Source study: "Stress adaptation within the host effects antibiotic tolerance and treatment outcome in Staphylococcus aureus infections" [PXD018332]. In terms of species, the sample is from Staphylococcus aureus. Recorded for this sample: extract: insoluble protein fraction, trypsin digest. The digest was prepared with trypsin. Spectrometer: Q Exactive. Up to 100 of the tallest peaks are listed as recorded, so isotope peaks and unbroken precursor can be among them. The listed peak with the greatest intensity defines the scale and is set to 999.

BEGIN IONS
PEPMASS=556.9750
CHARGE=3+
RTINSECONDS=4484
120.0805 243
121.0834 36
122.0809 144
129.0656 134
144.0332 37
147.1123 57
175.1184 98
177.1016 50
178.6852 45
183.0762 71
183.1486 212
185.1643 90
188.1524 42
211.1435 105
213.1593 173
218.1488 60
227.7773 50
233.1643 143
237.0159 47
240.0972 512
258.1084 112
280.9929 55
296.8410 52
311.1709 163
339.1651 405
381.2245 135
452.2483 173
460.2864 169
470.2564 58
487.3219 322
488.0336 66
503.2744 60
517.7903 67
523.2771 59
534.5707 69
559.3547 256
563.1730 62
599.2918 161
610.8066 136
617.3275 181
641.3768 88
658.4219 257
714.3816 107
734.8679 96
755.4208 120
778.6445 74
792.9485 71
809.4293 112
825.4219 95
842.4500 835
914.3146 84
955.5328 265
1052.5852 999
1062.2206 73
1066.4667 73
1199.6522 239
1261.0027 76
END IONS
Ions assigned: y1 = 147.1123; y3 = 381.2245; y5 = 641.3768; y6 = 755.4208; y7 = 842.4500; y8 = 955.5328; y9 = 1052.5852; y10 = 1199.6522; b2 = 258.1084; b4 = 470.2564; b5 = 617.3275; b6 = 714.3816; y7-NH3 = 825.4219; y9-H2O^2 = 517.7903; b2-H2O = 240.0972; b3-H2O = 339.1651; b4-H2O = 452.2483; internal-PI-CO = 183.1486; internal-VL-CO = 185.1643; internal-PI = 211.1435; internal-VL = 213.1593; immonium F = 120.0805; immonium F isotope = 121.0834
Top hit: EQVLFPISNLFHPK [high, 99%]
Modifications: none
Formula: C80H121N19O20
Theoretical neutral mass: 1667.9035 Da
Backbone bonds with an ion: 9 of 13
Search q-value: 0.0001
Protein: HTH-type transcriptional regulator ArcR (arcR, Q99R06)
Precursor neutral mass: 1667.903 Da